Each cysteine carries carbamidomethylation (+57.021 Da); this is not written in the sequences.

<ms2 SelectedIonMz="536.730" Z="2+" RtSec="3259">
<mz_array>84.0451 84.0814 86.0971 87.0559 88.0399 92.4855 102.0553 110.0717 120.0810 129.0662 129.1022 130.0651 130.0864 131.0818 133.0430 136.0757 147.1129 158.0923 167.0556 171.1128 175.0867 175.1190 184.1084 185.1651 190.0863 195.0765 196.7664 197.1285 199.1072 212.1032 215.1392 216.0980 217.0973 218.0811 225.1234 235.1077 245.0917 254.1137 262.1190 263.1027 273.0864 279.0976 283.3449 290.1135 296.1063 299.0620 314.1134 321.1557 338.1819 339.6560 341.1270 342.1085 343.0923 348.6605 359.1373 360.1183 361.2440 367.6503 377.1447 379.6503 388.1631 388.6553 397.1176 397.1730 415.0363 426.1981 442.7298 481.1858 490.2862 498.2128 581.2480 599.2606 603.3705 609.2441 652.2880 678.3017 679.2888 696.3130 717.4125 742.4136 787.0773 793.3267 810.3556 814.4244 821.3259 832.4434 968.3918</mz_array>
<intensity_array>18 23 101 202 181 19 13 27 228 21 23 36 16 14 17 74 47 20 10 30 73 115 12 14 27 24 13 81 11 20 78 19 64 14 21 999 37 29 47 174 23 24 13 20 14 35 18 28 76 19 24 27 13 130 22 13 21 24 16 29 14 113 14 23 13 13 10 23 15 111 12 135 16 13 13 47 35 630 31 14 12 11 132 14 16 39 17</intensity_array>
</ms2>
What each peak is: y1 +R (175.1190), y2 +Y (338.1819), y3 +C (498.2128), y4 +T (599.2606), y5 +P (696.3130), y5(2+) (348.6605), y6 +N (810.3556), b2 +DF (263.1027), b3 +N (377.1447), y1-NH3 (158.0923), y2-NH3 (321.1557), y3-NH3 (481.1858), y4-H2O (581.2480), y5-H2O (678.3017), y5-NH3 (679.2888), y5-H2O(2+) (339.6560), y6-NH3 (793.3267), y6-NH3(2+) (397.1730), b2-H2O (245.0917), b3-H2O (359.1373), b3-NH3 (360.1183), a1 (88.0399), a2 (235.1077), int. PT-CO (171.1128), int. NP-CO (184.1084), int. PT (199.1072), int. NP (212.1032), int. FN (262.1190), imm(N) (87.0559), imm(F) (120.0810), imm(C(cam)) (133.0430), imm(Y) (136.0757)
What it could be:
- DFNPTCYR | 99%
Elemental formula: C46H65N13O15S
Bond coverage: 6 of 7
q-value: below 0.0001
From protein: phosphoethanolamine N-methyltransferase (pmt, A0A8C4GPJ6)
Species: Dicentrarchus labrax
Neutral mass: 1071.445 Da
Order not shown by the fragments: D1-F2

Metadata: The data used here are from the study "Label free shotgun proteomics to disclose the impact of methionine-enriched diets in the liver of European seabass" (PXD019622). Biological source: Dicentrarchus labrax. Sample conditions: material: liver; time: 85 days of feeding. Enzymatic digestion was performed using trypsin. The peptides were measured on Q Exactive.